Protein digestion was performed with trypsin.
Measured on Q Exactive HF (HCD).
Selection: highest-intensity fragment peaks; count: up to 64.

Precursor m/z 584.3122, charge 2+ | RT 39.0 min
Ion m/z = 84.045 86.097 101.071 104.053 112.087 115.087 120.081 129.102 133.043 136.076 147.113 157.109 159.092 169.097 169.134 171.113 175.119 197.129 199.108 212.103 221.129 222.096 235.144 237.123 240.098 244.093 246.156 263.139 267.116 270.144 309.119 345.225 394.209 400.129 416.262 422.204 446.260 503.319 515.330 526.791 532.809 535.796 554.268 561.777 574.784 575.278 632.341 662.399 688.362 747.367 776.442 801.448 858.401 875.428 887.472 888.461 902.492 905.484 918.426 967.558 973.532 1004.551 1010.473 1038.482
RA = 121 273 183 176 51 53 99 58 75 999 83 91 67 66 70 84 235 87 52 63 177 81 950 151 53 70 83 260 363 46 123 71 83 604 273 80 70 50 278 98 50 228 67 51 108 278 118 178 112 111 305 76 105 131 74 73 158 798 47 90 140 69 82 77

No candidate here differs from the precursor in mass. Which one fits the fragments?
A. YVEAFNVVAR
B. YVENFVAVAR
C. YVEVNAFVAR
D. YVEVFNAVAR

B.

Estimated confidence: near certain
Peak labels: 175.119 -> y1, 246.156 -> y2, 345.225 -> y3, 416.262 -> y4, 515.330 -> y5, 662.399 -> y6, 776.442 -> y7, 905.484 -> y8, 1004.551 -> y9, 263.139 -> b2, 157.109 -> y1-H2O, 887.472 -> y8-H2O, 888.461 -> y8-NH3, 235.144 -> a2, 171.113 -> VA internal, 244.093 -> EN internal, 84.045 -> Imm-E-H2O, 112.087 -> Imm-R-NH3, 120.081 -> Imm-F, 136.076 -> Imm-Y
Further peaks fit a co-eluting peptide: MYQDWGLEK/2 at m/z 585.27, with 147.113 -> y1, 446.260 -> y4, 632.341 -> y5, 747.367 -> y6, 875.428 -> y7